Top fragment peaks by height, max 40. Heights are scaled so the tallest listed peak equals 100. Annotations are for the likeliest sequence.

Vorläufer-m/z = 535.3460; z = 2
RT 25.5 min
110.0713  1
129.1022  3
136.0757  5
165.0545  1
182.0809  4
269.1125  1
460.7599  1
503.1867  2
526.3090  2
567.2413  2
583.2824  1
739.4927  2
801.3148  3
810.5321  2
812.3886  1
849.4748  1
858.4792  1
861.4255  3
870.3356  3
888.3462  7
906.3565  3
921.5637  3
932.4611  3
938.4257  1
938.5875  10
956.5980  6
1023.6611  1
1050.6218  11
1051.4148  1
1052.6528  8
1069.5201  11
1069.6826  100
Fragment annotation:
b(6): 739.4927
b(7) +A: 810.5321
b(8) +Q: 938.5875
b(8)-NH3: 921.5637
precursor: 1069.6826
Likeliest peptide: NIRKKVAQL (prob. 0.90)
Modifications: none
Formula: C47H88N16O12
Calculated monoisotopic mass: 1068.6768 Da
Precursor mass error: +0.6 ppm
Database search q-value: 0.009
Protein match: Pericentrin (PCNT, O95613)
Protein positions: 1573-1581
Order not fixed by the main ion series: N1-V6
Probable co-eluting peptide: YSDHPSGGSY/2 at m/z 535.21, with y(1) 182.0809, y(2) 269.1125, b(4) 503.1867, y(6) 567.2413, b(8) 801.3148, b(9) 888.3462, y(9) 906.3565

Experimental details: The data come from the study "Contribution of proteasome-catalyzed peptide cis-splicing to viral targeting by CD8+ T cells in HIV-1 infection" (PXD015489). The sample was obtained from Homo sapiens. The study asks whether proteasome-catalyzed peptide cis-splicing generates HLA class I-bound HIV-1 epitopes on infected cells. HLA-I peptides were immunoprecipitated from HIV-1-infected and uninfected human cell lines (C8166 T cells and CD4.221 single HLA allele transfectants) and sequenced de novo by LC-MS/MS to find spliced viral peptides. The sample: strain: C8166; material: T cell line cells; treatment: uninfected; extract: HLA class I-bound peptides (W6/32 immunoprecipitation). Proteolytic digestion was not part of the sample preparation. The mass spectrometer was Orbitrap Fusion Lumos.